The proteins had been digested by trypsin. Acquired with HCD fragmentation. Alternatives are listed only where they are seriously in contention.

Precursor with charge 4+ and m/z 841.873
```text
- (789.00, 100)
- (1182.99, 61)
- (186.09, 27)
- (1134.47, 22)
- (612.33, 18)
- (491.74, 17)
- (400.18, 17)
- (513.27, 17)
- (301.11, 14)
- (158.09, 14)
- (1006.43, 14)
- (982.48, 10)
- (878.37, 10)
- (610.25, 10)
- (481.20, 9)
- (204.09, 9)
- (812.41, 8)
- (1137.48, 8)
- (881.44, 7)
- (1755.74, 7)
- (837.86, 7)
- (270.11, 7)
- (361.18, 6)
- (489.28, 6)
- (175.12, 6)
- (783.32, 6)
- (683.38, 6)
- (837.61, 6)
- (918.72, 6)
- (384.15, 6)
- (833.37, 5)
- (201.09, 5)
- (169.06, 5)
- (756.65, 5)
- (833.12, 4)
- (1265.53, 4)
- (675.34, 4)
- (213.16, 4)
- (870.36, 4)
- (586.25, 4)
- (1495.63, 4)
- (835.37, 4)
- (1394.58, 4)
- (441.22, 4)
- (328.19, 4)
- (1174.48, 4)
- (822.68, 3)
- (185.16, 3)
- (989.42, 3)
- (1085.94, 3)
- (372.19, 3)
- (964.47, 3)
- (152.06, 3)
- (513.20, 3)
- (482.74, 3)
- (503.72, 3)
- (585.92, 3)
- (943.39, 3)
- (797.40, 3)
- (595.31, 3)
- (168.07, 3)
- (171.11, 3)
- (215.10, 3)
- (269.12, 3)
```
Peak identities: 175.12 y1 | 361.18 y3 | 489.28 y4 | 675.34 y6 | 835.37 y7 | 1006.43 y9 | 503.72 y9(2+) | 1137.48 y10 | 1265.53 y11 | 1394.58 y12 | 1495.63 y13 | 1755.74 y15 | 878.37 y15(2+) | 585.92 y15(3+) | 1085.94 y19(2+) | 1134.47 y20(2+) | 756.65 y20(3+) | 1182.99 y21(2+) | 789.00 y21(3+) | 822.68 y22(3+) | 186.09 b2 | 301.11 b3 | 400.18 b4 | 513.27 b5 | 612.33 b6 | 683.38 b7 | 812.41 b8 | 1174.48 y21-17(2+) | 169.06 b2-17 | 595.31 b6-17 | 881.44 b9-18 | 982.48 b10-18 | 158.09 a2 | 372.19 a4 | 837.61 prec-17(4+) | 171.11 int(VA) | 185.16 int(VL-28) | 201.09 int(AE) | 213.16 int(VL) | 215.10 int(DV) | 269.12 int(PGN) | 328.19 int(DVL) | 384.15 int(PGND) | 481.20 int(PPGND) | 513.20 int(PGNDE) | 610.25 int(PPGNDE) | 586.25 y15(3+) iso1 | 837.86 prec-17(4+) iso1
First choice: NADVLVAESTPPGNDEPYTEQMGNC[+57.0215]GEKGER, almost certain, 99%
Modified residues: carbamidomethylation on C25; Formula: C137H214N40O55S2; Calculated mass: 3363.4620 Da; Explained intensity: 86%; Neutral mass: 3363.463 Da